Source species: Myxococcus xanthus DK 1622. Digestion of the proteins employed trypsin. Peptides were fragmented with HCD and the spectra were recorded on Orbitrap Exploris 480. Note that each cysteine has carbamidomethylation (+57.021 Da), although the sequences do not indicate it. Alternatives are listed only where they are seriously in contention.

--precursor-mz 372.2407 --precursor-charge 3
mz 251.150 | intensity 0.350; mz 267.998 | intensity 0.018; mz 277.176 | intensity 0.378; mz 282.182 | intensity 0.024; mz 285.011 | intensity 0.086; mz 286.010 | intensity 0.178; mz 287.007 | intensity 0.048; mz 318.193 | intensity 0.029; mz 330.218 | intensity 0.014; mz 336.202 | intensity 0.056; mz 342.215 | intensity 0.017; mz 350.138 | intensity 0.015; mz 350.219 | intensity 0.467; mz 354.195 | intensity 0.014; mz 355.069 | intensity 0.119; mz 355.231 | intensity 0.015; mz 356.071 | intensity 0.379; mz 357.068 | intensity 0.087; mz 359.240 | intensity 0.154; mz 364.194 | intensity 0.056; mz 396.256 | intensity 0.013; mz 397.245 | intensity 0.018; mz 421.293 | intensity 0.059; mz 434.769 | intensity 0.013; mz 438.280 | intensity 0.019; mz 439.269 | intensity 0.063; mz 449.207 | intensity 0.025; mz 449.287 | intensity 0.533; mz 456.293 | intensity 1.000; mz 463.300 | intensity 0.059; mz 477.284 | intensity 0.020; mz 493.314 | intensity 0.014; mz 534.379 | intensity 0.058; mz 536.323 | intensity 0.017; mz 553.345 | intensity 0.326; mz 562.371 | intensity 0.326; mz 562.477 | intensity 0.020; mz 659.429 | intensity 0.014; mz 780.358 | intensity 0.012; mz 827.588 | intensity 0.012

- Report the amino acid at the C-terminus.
  Arginine, i.e. R.

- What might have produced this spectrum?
  IHVVIPPIAR 0.99

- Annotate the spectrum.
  {"456.293": "y4", "449.287": "b4", "350.219": "b3", "277.176": "y5²⁺", "251.150": "b2", "562.371": "b5", "553.345": "y5", "359.240": "y3", "439.269": "y4-NH3", "421.293": "a4", "534.379": "a5", "336.202": "int HVV", "282.182": "int PIA", "438.280": "y4-H2O", "536.323": "y5-NH3", "342.215": "y3-NH3", "330.218": "b6²⁺", "659.429": "b6"}

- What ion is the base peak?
  Ion y4 is the peak at m/z 456.293: the last 4 residues (PIAR), charge 1+.

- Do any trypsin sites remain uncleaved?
  None.

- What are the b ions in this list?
  b2, b3, b4, b5 and b6.

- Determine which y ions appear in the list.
  y3, y4 and y5.